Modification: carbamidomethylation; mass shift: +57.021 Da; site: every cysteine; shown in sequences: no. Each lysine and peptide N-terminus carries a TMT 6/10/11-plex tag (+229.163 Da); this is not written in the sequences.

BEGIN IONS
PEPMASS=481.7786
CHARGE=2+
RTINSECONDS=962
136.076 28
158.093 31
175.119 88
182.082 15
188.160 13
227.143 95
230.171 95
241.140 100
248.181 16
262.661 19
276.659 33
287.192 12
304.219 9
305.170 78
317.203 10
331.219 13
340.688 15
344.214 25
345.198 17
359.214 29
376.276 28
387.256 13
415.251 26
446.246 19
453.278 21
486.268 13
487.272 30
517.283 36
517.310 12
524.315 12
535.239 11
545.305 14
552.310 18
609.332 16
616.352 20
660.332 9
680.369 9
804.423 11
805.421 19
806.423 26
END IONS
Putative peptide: SEAVTAR 0.95
Modified residues: only the fixed ones
Formula: C37[13C]4H72N11[15N]O14
Explained intensity: 28%
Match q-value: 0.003
Neutral mass: 961.543 Da
Residues the ladder does not order: T5-A6
Explained peaks:
| m/z | ion |
|---|---|
| 175.119 | y1 |
| 517.310 | y5 |
| 317.203 | b1 |
| 446.246 | b2 |
| 517.283 | b3 |
| 616.352 | b4 |
| 158.093 | y1-NH3 |
| 230.171 | tag ion |

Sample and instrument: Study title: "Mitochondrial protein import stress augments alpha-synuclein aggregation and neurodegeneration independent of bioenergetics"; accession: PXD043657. Sample source (organism): Mus musculus. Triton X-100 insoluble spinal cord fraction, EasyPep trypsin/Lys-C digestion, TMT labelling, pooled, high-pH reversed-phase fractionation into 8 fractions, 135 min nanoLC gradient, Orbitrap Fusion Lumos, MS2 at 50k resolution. Sample conditions: material: spinal cord, Triton X-100 insoluble fraction; extract: 0.5% Triton X-100 insoluble fraction. Proteins were subjected to digestion with trypsin. Measured on Orbitrap Fusion Lumos.